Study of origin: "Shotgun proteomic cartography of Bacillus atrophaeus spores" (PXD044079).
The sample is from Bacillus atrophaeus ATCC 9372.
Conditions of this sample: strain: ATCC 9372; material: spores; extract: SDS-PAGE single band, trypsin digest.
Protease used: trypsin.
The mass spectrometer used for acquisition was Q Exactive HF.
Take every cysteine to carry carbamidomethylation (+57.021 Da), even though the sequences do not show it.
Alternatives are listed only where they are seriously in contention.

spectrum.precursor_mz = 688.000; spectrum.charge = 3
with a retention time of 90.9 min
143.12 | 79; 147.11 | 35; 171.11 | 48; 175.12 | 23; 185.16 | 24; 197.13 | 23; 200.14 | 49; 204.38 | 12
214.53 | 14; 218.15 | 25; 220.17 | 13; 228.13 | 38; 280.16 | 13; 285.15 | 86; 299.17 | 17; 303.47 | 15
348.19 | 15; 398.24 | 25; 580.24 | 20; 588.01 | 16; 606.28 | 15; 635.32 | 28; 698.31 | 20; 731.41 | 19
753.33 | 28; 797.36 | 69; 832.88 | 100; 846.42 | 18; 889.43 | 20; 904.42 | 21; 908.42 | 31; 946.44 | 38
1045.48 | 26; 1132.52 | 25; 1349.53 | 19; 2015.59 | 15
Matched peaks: 147.11 (y1 +K), 218.15 (y2 +A), 635.32 (y7), 908.42 (y9 +CL), 1132.52 (y11 +SH), 797.36 (y15++), 832.88 (y16++ +A), 889.43 (y17++ +L), 946.44 (y18++ +N), 171.11 (b2 +AV), 285.15 (b3 +N), 398.24 (b4 +L), 200.14 (y2-H2O), 753.33 (y14-NH3++), 143.12 (a2), 228.13 (int NL), 299.17 (int NLA)
Peptide: AVNLAAQDFSHCLGAMSAAK
How sure: high, 99%
Formula: C87H140N26O28S2 | Theoretical neutral mass: 2060.9772 Da | Backbone bonds with an ion: 9 of 19 | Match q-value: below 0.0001 | From protein: Cysteine desulfurase (BATR1942_12530, A0ABM5M027) | Species: Bacillus atrophaeus | Order not shown by the fragments: A1-V2, A6-F9, S10-H11, C12-L13, G14-A18